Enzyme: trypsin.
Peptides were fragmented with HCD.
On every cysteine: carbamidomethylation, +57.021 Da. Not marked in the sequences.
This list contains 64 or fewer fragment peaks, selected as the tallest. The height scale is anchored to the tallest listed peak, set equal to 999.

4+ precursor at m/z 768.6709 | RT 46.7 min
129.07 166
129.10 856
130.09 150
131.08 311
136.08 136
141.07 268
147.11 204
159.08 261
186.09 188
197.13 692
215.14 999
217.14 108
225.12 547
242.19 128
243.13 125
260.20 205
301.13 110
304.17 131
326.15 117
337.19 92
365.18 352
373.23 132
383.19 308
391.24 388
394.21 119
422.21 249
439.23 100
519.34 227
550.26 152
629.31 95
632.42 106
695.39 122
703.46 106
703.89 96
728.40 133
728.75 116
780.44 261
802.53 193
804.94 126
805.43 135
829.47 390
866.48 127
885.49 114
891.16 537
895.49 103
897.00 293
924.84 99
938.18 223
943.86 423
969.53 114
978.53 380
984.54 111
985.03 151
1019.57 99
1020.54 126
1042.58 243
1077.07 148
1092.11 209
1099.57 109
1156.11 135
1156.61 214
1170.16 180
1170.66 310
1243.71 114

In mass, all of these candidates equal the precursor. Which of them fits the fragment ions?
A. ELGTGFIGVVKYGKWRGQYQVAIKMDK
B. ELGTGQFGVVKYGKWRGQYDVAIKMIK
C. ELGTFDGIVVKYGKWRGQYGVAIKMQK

(B)
How many b and y ions does each candidate match? 5 for A, 19 for B and 6 for C.

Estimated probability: 99%
Interpreted peaks: {"215.14": "a_2", "129.10": "y_1-H2O", "225.12": "b_2-H2O", "891.16": "y_23 3+", "943.86": "y_25 3+", "829.47": "y_21 3+", "391.24": "y_3", "978.53": "y_16 2+", "131.08": "int GT-CO", "1170.66": "y_20 2+ isotope", "383.19": "b_4-H2O", "897.00": "y_15 2+", "141.07": "int GT-H2O", "159.08": "int GT", "780.44": "y_20 3+", "1042.58": "y_17 2+", "519.34": "y_4", "1092.11": "y_18 2+", "260.20": "y_2", "147.11": "y_1", "802.53": "y_7", "186.09": "int GQ", "1170.16": "y_20 2+", "130.09": "y_1-NH3", "136.08": "imm Y", "373.23": "y_3-H2O", "304.17": "int FGV", "242.19": "y_2-H2O", "243.13": "b_2", "695.39": "y_17 3+", "969.53": "y_16-H2O 2+", "703.46": "y_6", "632.42": "y_5", "895.49": "b_16-NH3 2+", "924.84": "y_24 3+"}